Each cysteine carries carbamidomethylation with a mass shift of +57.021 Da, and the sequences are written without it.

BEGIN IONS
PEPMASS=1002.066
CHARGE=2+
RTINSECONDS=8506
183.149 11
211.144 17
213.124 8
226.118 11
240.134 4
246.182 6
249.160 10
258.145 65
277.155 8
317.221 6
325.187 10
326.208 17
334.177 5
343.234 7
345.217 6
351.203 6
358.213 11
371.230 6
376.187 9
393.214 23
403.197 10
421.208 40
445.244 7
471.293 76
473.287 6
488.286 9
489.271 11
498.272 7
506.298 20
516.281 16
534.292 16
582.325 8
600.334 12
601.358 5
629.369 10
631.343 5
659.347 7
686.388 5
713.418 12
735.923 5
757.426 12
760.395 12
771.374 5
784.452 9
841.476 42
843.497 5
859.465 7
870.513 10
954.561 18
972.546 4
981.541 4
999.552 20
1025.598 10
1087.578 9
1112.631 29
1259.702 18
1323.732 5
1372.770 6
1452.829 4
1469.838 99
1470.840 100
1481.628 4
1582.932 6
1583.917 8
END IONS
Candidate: SGLYLPLFSAIGALEPQVK
Assignment confidence: firm
Matched intensity: 77%; Cleavages seen: 14 of 18; Species: Bdellovibrio bacteriovorus; Observed mass: 2002.117 Da; Residues the ladder does not order: S1-L3, P16-Q17, V18-K19
Annotated peaks: 183.149 = internal-LP-CO | 211.144 = internal-LP | 226.118 = internal-PQ | 240.134 = b3-H2O | 246.182 = y2 | 249.160 = internal-LY-CO | 258.145 = b3 | 277.155 = internal-LY | 325.187 = internal-PQV | 334.177 = internal-GLY | 358.213 = internal-PLF | 393.214 = a4 | 403.197 = b4-H2O | 421.208 = b4 | 445.244 = internal-PLFS | 471.293 = y4 | 506.298 = a5 | 516.281 = b5-H2O | 534.292 = b5 | 582.325 = y5-H2O | 600.334 = y5 | 629.369 = internal-PLFSAI | 631.343 = b6 | 713.418 = y6 | 784.452 = y7 | 841.476 = y8 | 954.561 = y9 | 1025.598 = y10 | 1112.631 = y11 | 1259.702 = y12 | 1372.770 = y13 | 1469.838 = y14 | 1470.840 = y14 isotope | 1582.932 = y15

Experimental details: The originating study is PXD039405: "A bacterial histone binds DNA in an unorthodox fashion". Recorded for this sample: organism: Bdellovibrio bacteriovorus; material: cells; extract: whole cell extract; method: Q Exactive, HCD, 120 min gradient. Digest: trypsin. The data were collected using HCD fragmentation.